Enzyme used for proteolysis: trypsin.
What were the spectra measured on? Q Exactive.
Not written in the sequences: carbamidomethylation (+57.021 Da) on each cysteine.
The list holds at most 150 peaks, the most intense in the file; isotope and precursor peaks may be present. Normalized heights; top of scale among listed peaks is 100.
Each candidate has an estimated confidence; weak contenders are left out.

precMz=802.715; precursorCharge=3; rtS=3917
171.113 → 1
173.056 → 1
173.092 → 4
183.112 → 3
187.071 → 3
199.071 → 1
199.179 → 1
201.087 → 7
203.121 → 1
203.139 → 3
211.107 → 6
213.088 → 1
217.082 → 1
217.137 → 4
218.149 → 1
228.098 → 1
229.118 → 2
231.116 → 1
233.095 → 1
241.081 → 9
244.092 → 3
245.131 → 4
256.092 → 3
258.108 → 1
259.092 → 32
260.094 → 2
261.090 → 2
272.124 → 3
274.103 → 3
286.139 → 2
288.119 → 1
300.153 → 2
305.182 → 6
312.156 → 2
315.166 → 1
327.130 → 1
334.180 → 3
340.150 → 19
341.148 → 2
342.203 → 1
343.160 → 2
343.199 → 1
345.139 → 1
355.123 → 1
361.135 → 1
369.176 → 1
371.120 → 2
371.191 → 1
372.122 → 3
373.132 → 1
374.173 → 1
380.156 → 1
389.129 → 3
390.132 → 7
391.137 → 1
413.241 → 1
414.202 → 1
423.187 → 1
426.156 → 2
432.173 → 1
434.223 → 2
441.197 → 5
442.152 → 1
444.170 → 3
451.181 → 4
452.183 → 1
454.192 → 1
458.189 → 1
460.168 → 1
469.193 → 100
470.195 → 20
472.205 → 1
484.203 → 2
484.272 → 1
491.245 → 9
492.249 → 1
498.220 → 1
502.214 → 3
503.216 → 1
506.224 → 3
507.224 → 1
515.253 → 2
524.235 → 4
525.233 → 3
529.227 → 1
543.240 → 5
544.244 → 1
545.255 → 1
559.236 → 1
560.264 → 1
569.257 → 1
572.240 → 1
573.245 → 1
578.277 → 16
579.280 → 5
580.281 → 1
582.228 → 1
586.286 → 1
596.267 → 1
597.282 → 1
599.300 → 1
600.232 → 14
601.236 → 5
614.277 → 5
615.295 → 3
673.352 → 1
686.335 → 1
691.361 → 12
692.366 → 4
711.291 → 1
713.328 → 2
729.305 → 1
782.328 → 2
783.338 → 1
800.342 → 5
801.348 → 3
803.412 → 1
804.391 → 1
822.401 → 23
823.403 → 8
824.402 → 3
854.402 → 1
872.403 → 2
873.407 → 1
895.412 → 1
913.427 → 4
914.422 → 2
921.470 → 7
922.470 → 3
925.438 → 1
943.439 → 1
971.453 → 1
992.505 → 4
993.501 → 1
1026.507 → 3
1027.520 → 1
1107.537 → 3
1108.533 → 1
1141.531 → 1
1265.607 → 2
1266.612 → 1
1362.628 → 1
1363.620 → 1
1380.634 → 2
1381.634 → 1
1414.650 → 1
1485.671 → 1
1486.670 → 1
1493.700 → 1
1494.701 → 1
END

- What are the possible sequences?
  {"AEAGDVAN[+0.9840]AILDGTDAVMLSGESAK": 0.99}

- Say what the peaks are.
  {"822.40": "y8", "578.28": "y6", "691.36": "y7", "491.25": "y5", "823.40": "y8 iso1", "201.09": "b2", "921.47": "y9", "305.18": "y3", "800.34": "b9", "543.24": "b6", "579.28": "y6 iso1", "614.28": "b7", "913.43": "b10", "992.51": "y10", "692.37": "y7 iso1", "173.09": "a2", "444.17": "b5", "256.09": "DGT-H2O internal", "389.13": "DGTD internal", "922.47": "y9 iso1", "274.10": "DGT internal", "272.12": "b3", "244.09": "AGD internal", "1107.54": "y11", "801.35": "b9 iso1", "824.40": "y8 iso2", "1026.51": "b11", "286.14": "DVA internal", "343.16": "AGDV internal", "300.15": "N[+0.9840]AI internal", "1380.63": "y14", "434.22": "y4", "782.33": "b9-H2O", "1265.61": "y13", "1108.53": "y11 iso1", "1362.63": "y14-H2O", "218.15": "y2", "1141.53": "b12", "1485.67": "b16", "492.25": "y5 iso1", "373.13": "EAGD internal", "258.11": "EAG internal", "371.19": "AN[+0.9840]AI internal", "895.41": "b10-H2O", "729.31": "b8", "345.14": "GTDA internal", "1381.63": "y14 iso1", "783.34": "b9-H2O iso1", "804.39": "y8-H2O", "560.26": "y6-H2O", "993.50": "y10 iso1", "711.29": "b8-H2O", "544.24": "b6 iso1", "288.12": "TDA internal", "413.24": "N[+0.9840]AIL internal", "596.27": "b7-H2O", "342.20": "ILD internal", "1266.61": "y13 iso1", "1363.62": "y14-H2O iso1", "1494.70": "y15 iso1", "673.35": "y7-H2O", "1486.67": "b16 iso1", "361.14": "SGES internal", "580.28": "y6 iso2", "1493.70": "y15", "586.29": "a7"}

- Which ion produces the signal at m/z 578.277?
  The peak at m/z 578.277 comes from y6, that is, the last 6 residues (SGESAK), charge 1+.

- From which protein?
  Pyruvate kinase I (pykF, P0AD62), residues 293 to 317.